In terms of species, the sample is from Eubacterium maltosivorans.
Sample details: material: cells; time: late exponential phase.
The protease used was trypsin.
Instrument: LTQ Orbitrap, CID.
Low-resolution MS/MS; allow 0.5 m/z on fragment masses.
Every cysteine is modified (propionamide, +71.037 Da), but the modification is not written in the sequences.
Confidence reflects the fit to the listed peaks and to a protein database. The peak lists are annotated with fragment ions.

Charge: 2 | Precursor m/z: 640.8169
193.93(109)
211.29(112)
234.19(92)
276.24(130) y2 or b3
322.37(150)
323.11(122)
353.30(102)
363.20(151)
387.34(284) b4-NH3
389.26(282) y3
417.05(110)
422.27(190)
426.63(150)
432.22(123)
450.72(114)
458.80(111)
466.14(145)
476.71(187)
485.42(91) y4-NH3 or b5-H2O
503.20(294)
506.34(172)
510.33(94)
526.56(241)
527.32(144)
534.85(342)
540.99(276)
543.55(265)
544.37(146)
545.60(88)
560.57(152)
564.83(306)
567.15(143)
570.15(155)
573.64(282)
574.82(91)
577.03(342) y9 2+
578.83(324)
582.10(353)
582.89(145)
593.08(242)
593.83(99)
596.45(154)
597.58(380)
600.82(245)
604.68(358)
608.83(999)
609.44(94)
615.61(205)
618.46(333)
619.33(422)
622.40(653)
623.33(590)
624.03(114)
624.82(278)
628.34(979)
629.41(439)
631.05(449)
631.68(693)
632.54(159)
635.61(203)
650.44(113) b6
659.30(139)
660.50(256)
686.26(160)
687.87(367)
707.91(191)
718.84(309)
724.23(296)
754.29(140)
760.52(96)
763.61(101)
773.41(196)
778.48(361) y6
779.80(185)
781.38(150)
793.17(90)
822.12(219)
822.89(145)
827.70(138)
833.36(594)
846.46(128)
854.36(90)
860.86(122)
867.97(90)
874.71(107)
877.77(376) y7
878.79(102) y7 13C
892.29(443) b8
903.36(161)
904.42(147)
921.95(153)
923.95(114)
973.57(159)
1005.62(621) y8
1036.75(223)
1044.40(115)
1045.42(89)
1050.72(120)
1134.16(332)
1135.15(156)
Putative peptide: AGM[+15.9949]QVM[+15.9949]ELLEK (confident)
PTMs: oxidation on M3 and oxidation on M6
Chemical formula: C53H93N13O19S2
Calculated monoisotopic mass: 1279.6152 Da
Precursor mass error: +3.1 ppm
Bonds covered: 6 of 10
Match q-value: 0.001
Source protein: Dihydroxy-acid dehydratase (ilvD, A0A4P9C8D8)
Protein positions: 231-241
Precursor neutral mass: 1279.619 Da